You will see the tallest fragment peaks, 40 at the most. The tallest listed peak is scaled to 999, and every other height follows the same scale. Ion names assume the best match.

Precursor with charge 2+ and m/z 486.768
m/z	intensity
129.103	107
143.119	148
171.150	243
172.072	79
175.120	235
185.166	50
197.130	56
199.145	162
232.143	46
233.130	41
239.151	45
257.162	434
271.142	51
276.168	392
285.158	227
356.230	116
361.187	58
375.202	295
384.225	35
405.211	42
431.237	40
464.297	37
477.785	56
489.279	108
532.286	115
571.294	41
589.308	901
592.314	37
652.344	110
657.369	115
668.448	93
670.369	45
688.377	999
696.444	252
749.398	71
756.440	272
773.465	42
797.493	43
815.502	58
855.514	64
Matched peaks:
175.120	y1
431.237	y4
532.286	y5
589.308	y6
688.377	y7
172.072	b3
285.158	b4
384.225	b5
571.294	y6-H2O
670.369	y7-H2O
257.162	a4
356.230	a5
ID: GGGIVGTNAAR (near certain)
PTMs: none
Monoisotopic mass: 971.5148 Da
Share of listed intensity explained: 51%
Backbone bonds with an ion: 6 of 10
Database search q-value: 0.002
Species: Acididesulfobacillus acetoxydans
Stretches of unproven order: N8-A10

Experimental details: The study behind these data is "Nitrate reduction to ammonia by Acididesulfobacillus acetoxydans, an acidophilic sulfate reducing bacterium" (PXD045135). Sample source (organism): Acididesulfobacillus acetoxydans. The sample: strain: DSM 29876; material: cells; medium: anoxic basal medium with glycerol and yeast extract; time: mid-exponential phase; treatment: nitrate as electron acceptor (20 mM nitrate). Protease used: trypsin. Which instrument and fragmentation? Orbitrap Exploris 480 and HCD.